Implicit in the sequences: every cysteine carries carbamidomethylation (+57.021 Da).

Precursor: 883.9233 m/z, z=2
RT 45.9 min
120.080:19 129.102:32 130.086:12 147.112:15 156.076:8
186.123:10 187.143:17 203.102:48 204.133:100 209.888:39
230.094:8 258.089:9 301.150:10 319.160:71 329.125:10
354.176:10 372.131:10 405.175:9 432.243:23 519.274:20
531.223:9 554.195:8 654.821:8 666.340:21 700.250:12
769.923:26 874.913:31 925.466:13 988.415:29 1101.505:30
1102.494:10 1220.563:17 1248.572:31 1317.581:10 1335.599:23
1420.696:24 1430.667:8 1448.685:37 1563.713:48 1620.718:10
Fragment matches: {"204.133": "y2", "319.160": "y3", "1563.713": "b13", "1448.685": "b12", "129.102": "y1-H2O", "1248.572": "b10", "874.913": "precursor-H2O++", "1101.505": "b9", "988.415": "b8", "1420.696": "a12", "1335.599": "b11", "432.243": "y4", "666.340": "y6", "519.274": "y5", "120.080": "imm. F", "187.143": "a2", "147.112": "y1", "130.086": "y1-NH3", "301.150": "y3-H2O", "1620.718": "b14", "186.123": "y2-H2O", "1317.581": "b11-H2O", "654.821": "y11++", "1430.667": "b12-H2O"}
Suggested sequence: TIEDRDEEIFSLN(+0.98)GK (high)
Molecular formula: C75H119N19O30 | Error: -2.8 ppm | Intensity explained: 72% | Stretches of unproven order: T1-D4, R5-E8

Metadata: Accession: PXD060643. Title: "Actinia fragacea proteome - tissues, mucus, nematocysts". Sample origin: Actinia fragacea. Sample details: extract: SDT buffer protein extract, trypsin digest. Peptides were produced with trypsin as the protease. Fragmentation: HCD; instrument: Q Exactive HF.